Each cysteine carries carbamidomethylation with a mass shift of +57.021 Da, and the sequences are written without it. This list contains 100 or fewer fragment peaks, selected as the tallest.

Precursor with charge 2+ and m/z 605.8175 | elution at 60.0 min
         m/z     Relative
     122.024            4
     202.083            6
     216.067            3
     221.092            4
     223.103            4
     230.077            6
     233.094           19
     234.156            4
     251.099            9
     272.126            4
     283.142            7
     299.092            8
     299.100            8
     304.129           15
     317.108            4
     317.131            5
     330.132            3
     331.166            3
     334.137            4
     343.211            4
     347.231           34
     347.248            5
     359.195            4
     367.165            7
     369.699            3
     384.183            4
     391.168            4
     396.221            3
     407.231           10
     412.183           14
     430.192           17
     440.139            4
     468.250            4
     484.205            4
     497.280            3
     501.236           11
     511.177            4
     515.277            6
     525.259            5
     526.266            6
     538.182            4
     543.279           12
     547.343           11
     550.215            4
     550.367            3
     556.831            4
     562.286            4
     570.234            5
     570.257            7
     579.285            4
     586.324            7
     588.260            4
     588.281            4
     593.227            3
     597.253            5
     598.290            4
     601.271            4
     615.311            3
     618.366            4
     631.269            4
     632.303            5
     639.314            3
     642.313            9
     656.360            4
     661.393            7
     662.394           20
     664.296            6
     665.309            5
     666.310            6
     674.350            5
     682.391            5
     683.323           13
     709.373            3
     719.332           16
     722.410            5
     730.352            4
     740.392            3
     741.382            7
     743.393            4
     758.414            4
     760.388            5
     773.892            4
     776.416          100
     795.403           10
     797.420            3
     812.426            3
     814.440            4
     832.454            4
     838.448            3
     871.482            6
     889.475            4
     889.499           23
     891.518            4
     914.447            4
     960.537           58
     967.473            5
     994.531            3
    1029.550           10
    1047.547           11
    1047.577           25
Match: YSAIDNSLLSK
Chance of being right: 99%
Runners-up: none
Chemical formula: C53H87N13O19 | Mass error: -3.0 ppm | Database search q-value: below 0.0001 | Protein: Uncharacterized CDP-alcohol phosphatidyltransferase class-I family protein C22A12.10 (SPAC22A12.10, O13901) | Measured neutral mass: 1209.620 Da | Stretches of unproven order: S7-L8, L9-K11
Peak assignments: int NS = 202.08, a2 = 223.10, int DN = 230.08, b2-H2O = 233.09, b2 = 251.10, int DNS-H2O = 299.10, b3-H2O = 304.13, int DNS = 317.11, y3 = 347.23, int IDNS = 430.19, y10-H2O 2+ = 515.28, y5 = 547.34, y6 = 661.39, b6 = 664.30, y7-H2O = 758.41, y7 = 776.42, y8-H2O = 871.48, y8 = 889.50, y9 = 960.54, y10-H2O = 1029.55, y10 = 1047.58

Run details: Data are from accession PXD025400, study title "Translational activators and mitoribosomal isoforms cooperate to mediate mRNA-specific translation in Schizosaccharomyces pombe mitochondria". The sample was taken from Schizosaccharomyces pombe 927. Experimental condition: material: mitochondria; extract: anti-cMyc immunoprecipitate. Digestion: trypsin. Mass spectrometer used: timsTOF Pro.